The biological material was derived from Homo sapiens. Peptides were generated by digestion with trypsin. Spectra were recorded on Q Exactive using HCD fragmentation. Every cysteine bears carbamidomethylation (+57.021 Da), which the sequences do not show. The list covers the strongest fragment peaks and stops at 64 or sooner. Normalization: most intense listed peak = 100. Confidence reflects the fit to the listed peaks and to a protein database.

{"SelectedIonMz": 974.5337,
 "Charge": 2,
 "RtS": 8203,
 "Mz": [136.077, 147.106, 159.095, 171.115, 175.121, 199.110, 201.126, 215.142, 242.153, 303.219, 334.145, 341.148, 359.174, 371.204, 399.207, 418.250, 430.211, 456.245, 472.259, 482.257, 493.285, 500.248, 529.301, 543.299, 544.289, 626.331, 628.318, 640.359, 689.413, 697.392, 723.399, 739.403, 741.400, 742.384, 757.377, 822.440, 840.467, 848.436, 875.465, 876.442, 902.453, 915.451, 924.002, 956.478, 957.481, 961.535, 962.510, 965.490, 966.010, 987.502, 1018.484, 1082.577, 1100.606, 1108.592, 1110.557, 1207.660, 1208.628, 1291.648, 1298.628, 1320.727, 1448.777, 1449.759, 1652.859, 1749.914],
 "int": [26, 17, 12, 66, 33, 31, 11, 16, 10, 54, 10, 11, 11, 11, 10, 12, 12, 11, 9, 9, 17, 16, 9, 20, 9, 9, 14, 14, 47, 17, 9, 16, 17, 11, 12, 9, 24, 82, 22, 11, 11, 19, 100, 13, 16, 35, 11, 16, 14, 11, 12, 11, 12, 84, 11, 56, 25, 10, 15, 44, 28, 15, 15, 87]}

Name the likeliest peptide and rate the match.
- TPPGFQLVFLPFADDKR: very high

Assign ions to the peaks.
175.121 y1, 303.219 y2, 418.250 y3, 848.436 y7, 961.535 y8, 1108.592 y9, 1207.660 y10, 1320.727 y11, 1448.777 y12, 1652.859 y14, 1749.914 y15, 875.465 y15(2+), 924.002 y16(2+), 199.110 b2, 500.248 b5, 628.318 b6, 741.400 b7, 840.467 b8, 1100.606 b10, 472.259 y8-18(2+), 723.399 b7-18, 822.440 b8-18, 171.115 a2, 966.010 p-17(2+), 242.153 internal QL, 399.207 internal PPGF, 430.211 internal PGFQ, 543.299 internal PGFQL

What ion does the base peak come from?
m/z 924.002 = y16(2+); the last 16 residues (PPGFQLVFLPFADDKR), charge 2+.

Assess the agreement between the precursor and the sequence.
Calculated m/z 974.5200 implies an error of +14.1 ppm.